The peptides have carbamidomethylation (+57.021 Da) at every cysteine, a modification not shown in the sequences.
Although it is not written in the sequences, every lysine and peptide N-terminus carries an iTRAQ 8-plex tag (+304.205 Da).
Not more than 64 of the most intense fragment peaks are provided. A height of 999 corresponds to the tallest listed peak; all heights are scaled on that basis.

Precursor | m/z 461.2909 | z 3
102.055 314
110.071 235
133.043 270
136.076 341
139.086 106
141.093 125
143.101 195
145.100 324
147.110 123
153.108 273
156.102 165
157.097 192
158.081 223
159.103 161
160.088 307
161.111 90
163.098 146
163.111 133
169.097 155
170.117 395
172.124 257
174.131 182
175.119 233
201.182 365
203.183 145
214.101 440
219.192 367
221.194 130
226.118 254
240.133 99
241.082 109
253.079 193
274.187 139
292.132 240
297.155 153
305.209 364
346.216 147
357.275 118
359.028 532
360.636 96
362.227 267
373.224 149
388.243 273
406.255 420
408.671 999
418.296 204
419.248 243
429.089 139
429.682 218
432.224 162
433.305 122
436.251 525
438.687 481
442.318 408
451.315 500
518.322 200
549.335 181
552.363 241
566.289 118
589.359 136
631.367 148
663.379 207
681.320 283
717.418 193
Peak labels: 305.21 intact tag; 433.31 y1-H2O; 451.32 y1; 518.32 b2; 552.36 y2; 589.36 b3; 717.42 b5
Putative peptide: NVAAGITK [good]
Error: -3.0 ppm | Share of listed intensity explained: 11% | Bonds covered: 5 of 7 | Neutral mass: 1380.851 Da | Order not fixed by the main ion series: N1-V2, A4-G5

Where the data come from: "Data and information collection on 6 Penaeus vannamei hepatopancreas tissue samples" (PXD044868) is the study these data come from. Organism(s): Penaeus vannamei. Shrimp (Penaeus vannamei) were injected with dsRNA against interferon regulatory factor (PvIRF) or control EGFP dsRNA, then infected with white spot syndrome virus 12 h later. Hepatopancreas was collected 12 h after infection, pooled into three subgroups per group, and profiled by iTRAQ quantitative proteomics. Sample details: material: hepatopancreas; treatment: white spot syndrome virus infection; time: 12 h post infection. The peptides come from proteins digested with trypsin. Measured on Q Exactive HF.